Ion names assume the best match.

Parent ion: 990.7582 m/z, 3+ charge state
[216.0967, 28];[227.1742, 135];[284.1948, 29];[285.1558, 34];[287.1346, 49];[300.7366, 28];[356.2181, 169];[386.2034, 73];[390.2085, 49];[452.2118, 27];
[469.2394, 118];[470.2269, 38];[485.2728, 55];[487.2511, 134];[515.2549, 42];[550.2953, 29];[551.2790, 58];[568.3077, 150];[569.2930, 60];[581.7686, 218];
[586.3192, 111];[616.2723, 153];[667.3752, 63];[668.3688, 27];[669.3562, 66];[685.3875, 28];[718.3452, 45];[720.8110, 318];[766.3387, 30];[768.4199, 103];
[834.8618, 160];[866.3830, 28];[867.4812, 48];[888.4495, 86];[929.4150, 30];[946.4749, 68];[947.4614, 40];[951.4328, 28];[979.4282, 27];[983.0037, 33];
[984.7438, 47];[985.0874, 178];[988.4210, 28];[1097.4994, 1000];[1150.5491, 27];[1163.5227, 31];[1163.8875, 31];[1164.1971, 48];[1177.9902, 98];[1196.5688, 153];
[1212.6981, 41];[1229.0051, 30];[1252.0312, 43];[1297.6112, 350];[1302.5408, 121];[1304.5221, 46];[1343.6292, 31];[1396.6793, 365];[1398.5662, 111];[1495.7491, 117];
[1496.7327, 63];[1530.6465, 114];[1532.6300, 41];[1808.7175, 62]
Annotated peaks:
y(4) 616.2723
y(8) 2+ 581.7686
y(10) 2+ 720.8110
y(12) 2+ 834.8618
b(5) 515.2549
b(8) 866.3830
b(12) 1302.5408
b(14) 1530.6465
b(16) 1808.7175
b(20) 2+ 1177.9902
b(23) 2+ 1398.5662
prec-H2O 3+ 984.7438
prec-NH3 3+ 985.0874
Best candidate: RSAAEMYGSSFDLDYDFQRDYYDR, 90%
Chemical formula: C130H180N34O45S; Theoretical neutral mass: 2969.2563 Da; Mass error: -1.2 ppm; Share of listed intensity explained: 27%; Bonds covered: 7 of 23; Precursor neutral mass: 2969.253 Da
Probable second peptide in the scan: TVTNAVVTVPAYFNDSQR [z=2] - y(3) 390.2085, b(5) 487.2511, b(6) 586.3192, b(7) 685.3875, y(9) 1097.4994, y(10) 1196.5688, y(11) 1297.6112, y(12) 1396.6793, y(13) 1495.7491

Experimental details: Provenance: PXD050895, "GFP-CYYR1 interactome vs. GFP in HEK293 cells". The sample originates from Homo sapiens. Sample details: strain: HEK293; material: cell lysate; extract: GFP-Trap affinity pull-down. Protein digestion was performed with trypsin. The instrument in this experiment was Q Exactive HF-X; ions were fragmented by HCD.